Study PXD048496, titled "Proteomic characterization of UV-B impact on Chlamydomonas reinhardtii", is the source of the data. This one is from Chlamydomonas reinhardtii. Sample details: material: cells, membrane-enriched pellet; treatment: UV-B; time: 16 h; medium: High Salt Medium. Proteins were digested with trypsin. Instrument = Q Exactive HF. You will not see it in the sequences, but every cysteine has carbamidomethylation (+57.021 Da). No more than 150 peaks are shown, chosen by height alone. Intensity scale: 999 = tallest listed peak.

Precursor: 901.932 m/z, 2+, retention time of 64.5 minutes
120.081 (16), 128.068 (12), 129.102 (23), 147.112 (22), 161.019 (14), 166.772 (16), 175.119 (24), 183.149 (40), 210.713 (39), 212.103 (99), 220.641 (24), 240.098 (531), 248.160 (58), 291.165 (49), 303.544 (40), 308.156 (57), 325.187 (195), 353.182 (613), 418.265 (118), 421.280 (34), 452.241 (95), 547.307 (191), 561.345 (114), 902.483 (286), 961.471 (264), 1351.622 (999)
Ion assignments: y1 +K (147.112), y2 +T (248.160), y4 +GL (418.265), y5 +E (547.307), y12 (1351.622), b2 +[Formyl]-NP (240.098), b3 +L (353.182), y1-H2O (129.102), a2 (212.103), a3 (325.187), imm(F) (120.081)
Potential peptides: {"[Formyl]-NPLVNNDFENAEGLTK": 0.35}